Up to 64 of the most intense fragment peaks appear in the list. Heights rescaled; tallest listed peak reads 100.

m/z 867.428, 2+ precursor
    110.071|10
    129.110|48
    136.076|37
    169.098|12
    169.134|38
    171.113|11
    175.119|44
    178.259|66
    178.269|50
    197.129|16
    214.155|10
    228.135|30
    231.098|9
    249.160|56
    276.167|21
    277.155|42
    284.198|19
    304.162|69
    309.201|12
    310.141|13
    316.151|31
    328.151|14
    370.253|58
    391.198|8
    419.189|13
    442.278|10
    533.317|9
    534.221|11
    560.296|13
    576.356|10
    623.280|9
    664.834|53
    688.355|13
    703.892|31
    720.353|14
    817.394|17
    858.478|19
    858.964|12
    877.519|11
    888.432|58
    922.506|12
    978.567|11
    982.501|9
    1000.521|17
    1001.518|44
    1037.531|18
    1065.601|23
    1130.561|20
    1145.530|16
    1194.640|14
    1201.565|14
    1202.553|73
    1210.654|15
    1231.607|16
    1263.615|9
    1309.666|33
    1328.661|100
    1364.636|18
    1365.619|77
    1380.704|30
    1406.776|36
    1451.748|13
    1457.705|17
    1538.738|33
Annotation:
175.119: y1
276.167: y2
560.296: y4
688.355: y5
817.394: y6
888.432: y7
1001.518: y8
1130.561: y9
1231.607: y10
1328.661: y11
664.834: y11 2+
1457.705: y12
277.155: b2
720.353: y12-H2O 2+
249.160: a2
310.141: int EPT-H2O
328.151: int EPT
110.071: immonium H
136.076: immonium Y
Proposed sequence: YLEPTEIAEQHFTR
Certainty: very high
Formula: C78H116N20O25
Calculated monoisotopic mass: 1732.8420 Da
Explained intensity: 35%
Cleavages seen: 11 of 13
Protein: Hypothetical conserved protein (RHE_CH02955, Q2K614)
Residues: 112-125
Measured neutral mass: 1732.841 Da

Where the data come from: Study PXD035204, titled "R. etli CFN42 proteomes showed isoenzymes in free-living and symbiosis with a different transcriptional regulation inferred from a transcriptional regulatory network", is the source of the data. Species sampled: Rhizobium etli CFN 42. Conditions of this sample: strain: CFN42; material: free-living cells; setting: free-living culture; time: 6 h growth; medium: minimal medium with ammonium chloride and succinate. The peptides come from proteins digested with trypsin. Instrument: LTQ; fragmentation: HCD.